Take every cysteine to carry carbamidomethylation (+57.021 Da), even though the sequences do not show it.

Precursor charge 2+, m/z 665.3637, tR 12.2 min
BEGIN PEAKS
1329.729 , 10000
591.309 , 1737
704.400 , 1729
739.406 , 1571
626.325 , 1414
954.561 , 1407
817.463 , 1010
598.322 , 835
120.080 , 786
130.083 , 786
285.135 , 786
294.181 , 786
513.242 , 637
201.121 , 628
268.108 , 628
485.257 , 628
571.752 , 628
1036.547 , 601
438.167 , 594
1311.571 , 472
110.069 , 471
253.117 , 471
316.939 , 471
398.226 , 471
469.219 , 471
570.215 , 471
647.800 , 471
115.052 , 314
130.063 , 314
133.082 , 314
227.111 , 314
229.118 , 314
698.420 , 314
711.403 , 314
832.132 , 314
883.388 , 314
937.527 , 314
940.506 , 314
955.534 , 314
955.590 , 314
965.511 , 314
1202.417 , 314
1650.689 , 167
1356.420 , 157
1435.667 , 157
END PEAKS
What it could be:
1. DLFHLLPEAFK (prob. 0.99)
Modifications: none | Chemical formula: C65H96N14O16 | Precursor mass error: -0.0 ppm | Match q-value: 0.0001 | Observed mass: 1328.713 Da | Order not fixed by the main ion series: D1-L2, F3-H4, P7-E8, F10-K11
Fragment assignments: 110.069 is H immonium; 120.080 is F immonium; 201.121 is a(2); 229.118 is b(2); 294.181 is y(2); 513.242 is b(4); 591.309 is y(5); 626.325 is b(5); 704.400 is y(6); 739.406 is b(6); 937.527 is y(8)-NH3; 965.511 is b(8); 1036.547 is b(9)

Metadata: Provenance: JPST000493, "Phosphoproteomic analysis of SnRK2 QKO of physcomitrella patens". Conditions of this sample: organism: Physcomitrella patens. Protease for the digest: trypsin. The instrument used was TripleTOF 5600.